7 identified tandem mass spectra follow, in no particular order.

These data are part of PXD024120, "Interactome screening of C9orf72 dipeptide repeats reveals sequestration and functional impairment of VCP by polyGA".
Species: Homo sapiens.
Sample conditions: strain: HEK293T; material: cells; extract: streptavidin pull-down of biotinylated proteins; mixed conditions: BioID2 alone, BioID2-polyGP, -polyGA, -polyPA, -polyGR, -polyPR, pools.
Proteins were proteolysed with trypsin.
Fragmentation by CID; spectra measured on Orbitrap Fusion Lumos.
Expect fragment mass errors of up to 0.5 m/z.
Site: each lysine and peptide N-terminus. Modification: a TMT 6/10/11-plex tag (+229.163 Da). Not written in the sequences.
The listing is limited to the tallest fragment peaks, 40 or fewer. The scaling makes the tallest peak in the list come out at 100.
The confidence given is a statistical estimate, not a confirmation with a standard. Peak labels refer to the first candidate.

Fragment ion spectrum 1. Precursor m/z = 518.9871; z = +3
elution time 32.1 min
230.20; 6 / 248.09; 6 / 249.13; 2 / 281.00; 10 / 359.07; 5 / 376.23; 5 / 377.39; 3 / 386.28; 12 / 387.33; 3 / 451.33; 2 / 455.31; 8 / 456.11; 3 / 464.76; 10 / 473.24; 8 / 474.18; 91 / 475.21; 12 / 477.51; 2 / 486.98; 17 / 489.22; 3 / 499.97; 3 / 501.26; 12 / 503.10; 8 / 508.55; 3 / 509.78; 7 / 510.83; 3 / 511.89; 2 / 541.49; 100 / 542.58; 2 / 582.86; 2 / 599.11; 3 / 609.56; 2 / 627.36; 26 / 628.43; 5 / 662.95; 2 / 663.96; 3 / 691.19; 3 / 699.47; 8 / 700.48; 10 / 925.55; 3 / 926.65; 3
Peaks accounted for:
* 376.23 = y1 +K
* 473.24 = y2 +P
* 627.36 = y4 +PG
* 541.49 = y6(2+) +PK
* 359.07 = b1 +E
* 474.18 = b2 +D
* 464.76 = b4(2+) +PK
* 455.31 = y2-H2O
* 456.11 = y2-H2O iso1
* 475.21 = b2 iso1
* 628.43 = y4 iso1
Best candidate: EDPKPGPK
Posterior probability: 98%

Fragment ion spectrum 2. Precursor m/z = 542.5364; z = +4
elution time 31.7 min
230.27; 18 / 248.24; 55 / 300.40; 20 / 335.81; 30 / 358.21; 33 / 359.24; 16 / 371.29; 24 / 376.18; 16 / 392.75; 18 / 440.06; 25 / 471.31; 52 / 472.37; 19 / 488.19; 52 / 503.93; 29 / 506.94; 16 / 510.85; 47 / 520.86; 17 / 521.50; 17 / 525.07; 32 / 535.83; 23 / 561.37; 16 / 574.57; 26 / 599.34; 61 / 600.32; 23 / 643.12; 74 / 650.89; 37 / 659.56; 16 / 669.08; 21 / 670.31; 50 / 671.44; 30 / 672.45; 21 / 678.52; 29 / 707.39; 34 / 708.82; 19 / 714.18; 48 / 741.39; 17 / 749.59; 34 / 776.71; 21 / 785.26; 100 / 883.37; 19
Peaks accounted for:
* 440.06 = y3 +QHR
* 574.57 = y8(2+)
* 643.12 = y9(2+) +H
* 678.52 = y10(2+) +A
* 714.18 = y11(2+) +A
* 749.59 = y12(2+) +A
* 785.26 = y13(2+) +A
* 358.21 = b1 +Q
* 471.31 = b2 +L
* 599.34 = b3 +Q
* 670.31 = b4 +A
* 741.39 = b5 +A
* 883.37 = b7 +AA
* 510.85 = b8(2+) +H
* 472.37 = b2 iso1
* 600.32 = b3 iso1
Best candidate: QLQAAAAHWQQHQQHR
Posterior probability: 99%

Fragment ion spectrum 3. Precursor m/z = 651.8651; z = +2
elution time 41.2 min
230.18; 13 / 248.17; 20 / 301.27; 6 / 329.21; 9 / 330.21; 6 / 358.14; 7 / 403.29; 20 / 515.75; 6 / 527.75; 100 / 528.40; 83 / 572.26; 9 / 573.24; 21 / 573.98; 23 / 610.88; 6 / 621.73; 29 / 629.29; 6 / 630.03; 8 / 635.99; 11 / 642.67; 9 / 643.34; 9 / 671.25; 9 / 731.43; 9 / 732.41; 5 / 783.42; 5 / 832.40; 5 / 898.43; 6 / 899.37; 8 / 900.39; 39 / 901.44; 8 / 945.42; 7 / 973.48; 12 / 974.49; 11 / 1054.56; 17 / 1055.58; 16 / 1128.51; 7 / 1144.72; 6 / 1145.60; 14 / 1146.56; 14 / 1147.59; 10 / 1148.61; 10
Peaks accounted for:
* 403.29 = y3 +VER
* 731.43 = y7
* 832.40 = y8 +T
* 945.42 = y9 +L
* 358.14 = b1 +Q
* 572.26 = b3 +LT
* 629.29 = b4 +G
* 900.39 = b7 +GVD
* 1128.51 = b9 +VE
* 642.67 = precursor-H2O(2+)
* 732.41 = y7 iso1
* 901.44 = b7 iso1
Best candidate: QLTGGVDVER
Posterior probability: 99%

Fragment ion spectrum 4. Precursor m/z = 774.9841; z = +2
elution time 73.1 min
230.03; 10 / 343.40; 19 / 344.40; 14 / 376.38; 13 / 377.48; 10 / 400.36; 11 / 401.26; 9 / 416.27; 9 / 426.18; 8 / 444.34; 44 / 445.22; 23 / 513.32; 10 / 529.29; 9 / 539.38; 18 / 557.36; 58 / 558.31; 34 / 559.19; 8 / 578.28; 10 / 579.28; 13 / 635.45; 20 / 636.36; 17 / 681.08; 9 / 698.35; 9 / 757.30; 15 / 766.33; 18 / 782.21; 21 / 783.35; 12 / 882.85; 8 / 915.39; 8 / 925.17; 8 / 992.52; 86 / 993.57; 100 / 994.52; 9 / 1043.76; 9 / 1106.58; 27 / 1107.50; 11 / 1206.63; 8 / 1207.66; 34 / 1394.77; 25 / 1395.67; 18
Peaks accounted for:
* 376.38 = y1 +K
* 578.28 = y3 +AM
* 635.45 = y4 +G
* 992.52 = y7 +PLF
* 1206.63 = y9 +TL
* 343.40 = b1 +L
* 444.34 = b2 +T
* 557.36 = b3 +L
* 426.18 = b2-H2O
* 539.38 = b3-H2O
* 416.27 = a2
* 529.29 = a3
* 766.33 = precursor-H2O(2+)
Best candidate: LTLPLFGAMK
Posterior probability: 99%

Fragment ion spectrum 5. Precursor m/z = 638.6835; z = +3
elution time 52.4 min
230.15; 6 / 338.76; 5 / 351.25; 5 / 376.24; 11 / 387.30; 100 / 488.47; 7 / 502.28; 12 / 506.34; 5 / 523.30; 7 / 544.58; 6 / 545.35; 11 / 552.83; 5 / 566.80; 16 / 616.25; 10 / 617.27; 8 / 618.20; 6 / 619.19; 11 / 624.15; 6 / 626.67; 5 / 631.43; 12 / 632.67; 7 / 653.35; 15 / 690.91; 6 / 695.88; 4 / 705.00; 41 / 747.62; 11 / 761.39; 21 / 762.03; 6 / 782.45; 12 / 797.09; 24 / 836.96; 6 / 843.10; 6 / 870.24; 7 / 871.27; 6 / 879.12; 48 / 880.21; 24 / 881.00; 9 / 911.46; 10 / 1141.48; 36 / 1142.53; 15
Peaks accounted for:
* 506.34 = y4
* 653.35 = y5 +F
* 782.45 = y6 +E
* 911.46 = y7 +E
* 1141.48 = y9 +TE
* 387.30 = b3(2+) +KAD
* 502.28 = b5(2+) +TE
* 566.80 = b6(2+) +E
* 631.43 = b7(2+) +E
* 705.00 = b8(2+) +F
* 761.39 = b9(2+) +L
* 797.09 = b10(2+) +A
* 376.24 = y3-NH3
* 695.88 = b8-H2O(2+)
* 1142.53 = y9 iso1
Best candidate: KADTEEEFLAFR
Posterior probability: 99%

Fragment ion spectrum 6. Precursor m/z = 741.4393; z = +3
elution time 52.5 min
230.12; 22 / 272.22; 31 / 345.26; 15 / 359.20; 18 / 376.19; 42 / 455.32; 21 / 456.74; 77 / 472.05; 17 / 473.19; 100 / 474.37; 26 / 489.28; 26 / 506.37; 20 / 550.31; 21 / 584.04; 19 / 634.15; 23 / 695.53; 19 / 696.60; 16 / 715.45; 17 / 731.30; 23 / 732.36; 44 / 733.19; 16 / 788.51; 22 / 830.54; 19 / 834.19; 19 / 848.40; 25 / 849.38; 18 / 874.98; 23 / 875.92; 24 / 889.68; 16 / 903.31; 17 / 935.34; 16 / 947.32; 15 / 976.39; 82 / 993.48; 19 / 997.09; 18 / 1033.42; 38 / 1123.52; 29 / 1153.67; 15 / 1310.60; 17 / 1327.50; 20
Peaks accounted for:
* 376.19 = y1 +K
* 473.19 = y2 +P
* 830.54 = y3 +K
* 993.48 = y4 +Y
* 345.26 = b1 +D
* 731.30 = b5
* 875.92 = b12(2+)
* 359.20 = y1-NH3
* 455.32 = y2-H2O
* 474.37 = y2 iso1
Best candidate: DVASEVNLTAYKPK
Posterior probability: 98%

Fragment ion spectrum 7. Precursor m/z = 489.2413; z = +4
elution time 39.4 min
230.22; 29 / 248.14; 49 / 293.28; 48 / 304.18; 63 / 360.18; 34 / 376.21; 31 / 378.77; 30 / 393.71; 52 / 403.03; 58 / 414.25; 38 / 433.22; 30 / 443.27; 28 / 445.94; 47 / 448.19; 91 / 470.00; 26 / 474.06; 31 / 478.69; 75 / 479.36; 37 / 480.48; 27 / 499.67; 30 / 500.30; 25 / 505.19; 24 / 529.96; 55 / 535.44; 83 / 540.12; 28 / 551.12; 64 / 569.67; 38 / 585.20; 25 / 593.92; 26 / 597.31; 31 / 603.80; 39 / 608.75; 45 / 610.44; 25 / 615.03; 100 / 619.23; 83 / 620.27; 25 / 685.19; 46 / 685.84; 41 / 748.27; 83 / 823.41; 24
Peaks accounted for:
* 304.18 = y2 +ER
* 433.22 = y3 +E
* 619.23 = y4 +W
* 748.27 = y5 +E
* 443.27 = y6(2+) +H
* 499.67 = y7(2+) +L
* 685.19 = y11(2+)
* 448.19 = b2 +FA
* 585.20 = b3 +H
* 293.28 = b3(2+)
* 378.77 = b5(2+) +GN
* 414.25 = b6(2+) +A
* 478.69 = b7(2+) +E
* 535.44 = b8(2+) +L
* 603.80 = b9(2+) +H
* 403.03 = b9(3+)
* 551.12 = b12(3+) +EWE
* 593.92 = b13(3+) +E
* 620.27 = y4 iso1
Best candidate: FAHGNAELHEWEER
Posterior probability: 99%